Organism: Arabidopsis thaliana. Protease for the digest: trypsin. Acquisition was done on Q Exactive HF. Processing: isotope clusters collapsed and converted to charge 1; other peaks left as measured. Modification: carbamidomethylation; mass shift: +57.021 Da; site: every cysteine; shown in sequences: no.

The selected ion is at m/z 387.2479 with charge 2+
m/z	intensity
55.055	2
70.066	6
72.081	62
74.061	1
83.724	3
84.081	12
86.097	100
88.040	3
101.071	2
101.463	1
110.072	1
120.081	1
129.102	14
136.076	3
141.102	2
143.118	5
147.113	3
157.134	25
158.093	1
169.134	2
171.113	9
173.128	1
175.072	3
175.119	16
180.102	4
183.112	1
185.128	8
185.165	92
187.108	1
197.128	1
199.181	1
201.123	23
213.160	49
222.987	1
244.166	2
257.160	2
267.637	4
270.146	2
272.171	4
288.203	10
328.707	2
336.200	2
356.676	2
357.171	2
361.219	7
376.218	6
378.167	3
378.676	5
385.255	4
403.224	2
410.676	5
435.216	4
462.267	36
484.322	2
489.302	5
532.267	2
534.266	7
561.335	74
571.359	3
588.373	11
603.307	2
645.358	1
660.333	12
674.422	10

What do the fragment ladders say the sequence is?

With a charge of 2+, the precursor at m/z 387.2479 amounts to 772.481 Da as a neutral molecule.

y series (read from the C-terminus; start 19.018, water plus a proton):
y1 175.119: +156.101 = R
y3 361.219: +186.100 = a gap consistent with S + V
y4 462.267: +101.048 = T
y5 561.335: +99.068 = V
y6 674.422: +113.087 = L/I
Subtracting the last y ion from MH+: 99.07 = V

These singly charged ions give only part of the sequence: VLVT[186.100 Da]R. Read L as L or I.

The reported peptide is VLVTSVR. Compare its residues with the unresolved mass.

186.100 Da is SV, whose residues add up to 186.100.
The whole peptide comes to 772.481 Da, against 772.481 measured.

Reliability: 0.95
Assigned peaks: imm(V) (72.08), imm(T) (74.06), imm(L/I) (86.10), y1-NH3 (158.09), int VT-CO (173.13), y1 (175.12), int VT-H2O (183.11), a2 (185.17), int SV (187.11), int VT (201.12), b2 (213.16), y2-NH3 (257.16), y6-H2O(2+) (328.71), y3 (361.22), y4 (462.27), y5 (561.34), y6 (674.42)